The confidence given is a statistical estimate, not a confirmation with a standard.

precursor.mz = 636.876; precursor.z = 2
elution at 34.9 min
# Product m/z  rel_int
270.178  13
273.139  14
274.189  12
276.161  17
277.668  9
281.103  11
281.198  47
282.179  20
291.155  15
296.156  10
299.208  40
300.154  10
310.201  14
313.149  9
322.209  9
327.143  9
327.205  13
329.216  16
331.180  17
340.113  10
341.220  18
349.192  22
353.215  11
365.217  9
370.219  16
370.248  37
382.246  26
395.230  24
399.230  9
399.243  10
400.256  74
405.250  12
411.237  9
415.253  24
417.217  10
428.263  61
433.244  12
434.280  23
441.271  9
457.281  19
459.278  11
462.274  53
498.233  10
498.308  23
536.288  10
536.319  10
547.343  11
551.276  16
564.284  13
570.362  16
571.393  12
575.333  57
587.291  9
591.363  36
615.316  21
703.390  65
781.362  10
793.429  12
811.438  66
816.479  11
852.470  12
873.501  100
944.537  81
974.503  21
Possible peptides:
- SIKAGLQFPVGR [90%]
PTMs: none
Share of listed intensity explained: 40%
Observed mass: 1271.737 Da
Order taken from the database: S1-K3, P9-R12
Matched peaks:
428.263: y4
575.333: y5
703.390: y6
816.479: y7
873.501: y8
944.537: y9
329.216: b3
400.256: b4
457.281: b5
570.362: b6
411.237: y4-NH3
382.246: b4-H2O
370.248: int. IKAG

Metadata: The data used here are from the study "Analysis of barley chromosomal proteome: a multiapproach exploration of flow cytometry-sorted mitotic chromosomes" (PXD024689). The biological material was derived from Hordeum vulgare. The sample: strain: Morex. Protease for the digest: trypsin. Instrument | maXis.